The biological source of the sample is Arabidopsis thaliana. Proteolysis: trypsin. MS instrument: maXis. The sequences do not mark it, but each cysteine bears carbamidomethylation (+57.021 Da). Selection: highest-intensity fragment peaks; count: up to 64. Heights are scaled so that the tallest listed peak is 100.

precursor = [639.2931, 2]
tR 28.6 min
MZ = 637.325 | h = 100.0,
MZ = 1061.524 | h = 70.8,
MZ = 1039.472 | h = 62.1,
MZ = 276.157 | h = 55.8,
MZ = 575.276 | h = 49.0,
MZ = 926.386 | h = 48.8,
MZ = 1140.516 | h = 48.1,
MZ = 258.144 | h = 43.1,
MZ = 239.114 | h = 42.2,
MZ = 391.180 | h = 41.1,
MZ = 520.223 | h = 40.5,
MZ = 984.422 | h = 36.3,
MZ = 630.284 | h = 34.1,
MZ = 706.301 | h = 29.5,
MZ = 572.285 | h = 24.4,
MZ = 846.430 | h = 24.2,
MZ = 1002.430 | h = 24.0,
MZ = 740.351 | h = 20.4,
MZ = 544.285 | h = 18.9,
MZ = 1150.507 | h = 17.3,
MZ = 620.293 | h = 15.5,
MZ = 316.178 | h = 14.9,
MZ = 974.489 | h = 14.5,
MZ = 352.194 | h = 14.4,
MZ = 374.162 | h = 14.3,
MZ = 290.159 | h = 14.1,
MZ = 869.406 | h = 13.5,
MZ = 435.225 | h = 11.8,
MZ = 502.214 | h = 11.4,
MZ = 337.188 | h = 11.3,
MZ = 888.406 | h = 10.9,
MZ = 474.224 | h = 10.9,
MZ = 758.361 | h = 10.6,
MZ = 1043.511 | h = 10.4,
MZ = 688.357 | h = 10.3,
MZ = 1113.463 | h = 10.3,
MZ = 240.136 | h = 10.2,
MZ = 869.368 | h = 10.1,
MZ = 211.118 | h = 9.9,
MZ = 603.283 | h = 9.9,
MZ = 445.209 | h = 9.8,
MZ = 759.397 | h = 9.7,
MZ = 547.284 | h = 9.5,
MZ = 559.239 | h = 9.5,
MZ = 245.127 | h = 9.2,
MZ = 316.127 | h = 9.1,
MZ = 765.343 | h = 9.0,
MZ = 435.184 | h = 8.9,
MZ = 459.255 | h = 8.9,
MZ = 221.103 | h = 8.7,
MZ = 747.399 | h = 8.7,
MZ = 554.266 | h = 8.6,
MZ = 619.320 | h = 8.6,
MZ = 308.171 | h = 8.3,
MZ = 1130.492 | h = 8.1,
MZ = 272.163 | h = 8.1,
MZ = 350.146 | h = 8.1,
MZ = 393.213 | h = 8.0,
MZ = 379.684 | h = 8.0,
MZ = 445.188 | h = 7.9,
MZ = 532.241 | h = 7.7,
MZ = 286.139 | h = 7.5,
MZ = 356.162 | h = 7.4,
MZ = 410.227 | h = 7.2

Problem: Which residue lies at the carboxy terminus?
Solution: Lysine, symbol K.

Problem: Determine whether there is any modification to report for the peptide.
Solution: No modification to report.

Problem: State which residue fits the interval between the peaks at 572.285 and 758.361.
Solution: The spacing of 186.076 matches tryptophan (W), whose residue mass is 186.079.

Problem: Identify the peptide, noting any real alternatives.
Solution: HTLGYWEDEK
Certainty: confident, 99%

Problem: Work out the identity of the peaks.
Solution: a2 211.118, b2-18 221.103, b2 239.114, y2-18 258.144, y2 276.157, WE internal 316.127, b3 352.194, b6^2 379.684, y3 391.180, y6^2 435.184, TLGY internal 435.225, y4-18 502.214, y4 520.223, a5 544.285, b5-18 554.266, b5 572.285, parent-18^2 630.284, y5 706.301, b6-18 740.351, b6 758.361, y6 869.368, y7 926.386, b8-18 984.422, b8 1002.430, y8 1039.472, b9-18 1113.463, y9 1140.516

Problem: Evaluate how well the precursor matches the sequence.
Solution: Expected m/z 639.2935; deviation -0.6 ppm.

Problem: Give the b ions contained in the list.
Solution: b2, b3, b5, b6 and b8.